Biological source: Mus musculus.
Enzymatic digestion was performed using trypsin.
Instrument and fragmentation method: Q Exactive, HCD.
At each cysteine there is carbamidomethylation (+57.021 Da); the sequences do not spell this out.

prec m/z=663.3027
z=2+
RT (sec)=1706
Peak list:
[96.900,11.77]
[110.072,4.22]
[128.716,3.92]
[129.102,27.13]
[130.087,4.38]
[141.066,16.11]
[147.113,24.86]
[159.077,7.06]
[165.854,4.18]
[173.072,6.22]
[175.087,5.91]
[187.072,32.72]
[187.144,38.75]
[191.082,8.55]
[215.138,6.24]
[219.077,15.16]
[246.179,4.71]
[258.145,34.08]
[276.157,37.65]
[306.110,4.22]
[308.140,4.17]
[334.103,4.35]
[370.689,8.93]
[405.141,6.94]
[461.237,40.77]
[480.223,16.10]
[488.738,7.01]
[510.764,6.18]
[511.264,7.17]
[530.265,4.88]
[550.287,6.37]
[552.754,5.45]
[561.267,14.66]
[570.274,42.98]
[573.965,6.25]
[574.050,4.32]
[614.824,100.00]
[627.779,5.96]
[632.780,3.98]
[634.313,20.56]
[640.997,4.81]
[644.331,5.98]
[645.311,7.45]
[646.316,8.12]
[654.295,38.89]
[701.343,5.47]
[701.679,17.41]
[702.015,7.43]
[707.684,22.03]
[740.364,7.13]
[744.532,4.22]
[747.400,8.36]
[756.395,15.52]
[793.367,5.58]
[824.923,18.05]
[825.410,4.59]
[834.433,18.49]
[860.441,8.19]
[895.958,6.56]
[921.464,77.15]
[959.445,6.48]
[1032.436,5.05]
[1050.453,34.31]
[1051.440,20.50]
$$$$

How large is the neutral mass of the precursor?
In daltons, 1324.591, from (m/z − 1.00728) × 2.

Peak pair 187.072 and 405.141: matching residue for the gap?
Here the gap is 218.069, a match for tryptophan (W) with dioxidation with its residue mass of 218.069.

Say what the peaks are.
* 129.102 = y1-H2O
* 130.087 = y1-NH3
* 147.113 = y1
* 159.077 = a2
* 187.072 = b2
* 258.145 = y2-H2O
* 276.157 = y2
* 306.110 = internal-W[+31.9898]S
* 334.103 = internal-DW[+31.9898]
* 405.141 = b3
* 461.237 = y8 2+
* 561.267 = y9-H2O 2+
* 570.274 = y9 2+
* 627.779 = y10 2+
* 634.313 = y5
* 654.295 = precursor-H2O 2+
* 747.400 = y6
* 834.433 = y7
* 921.464 = y8
* 1032.436 = b9-H2O
* 1050.453 = b9

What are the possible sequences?
ADW[+31.9898]SSLSRDEK [90%]

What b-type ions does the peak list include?
b2, b3 and b9.

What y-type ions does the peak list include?
y1, y2, y5, y6, y7, y8, y9 and y10.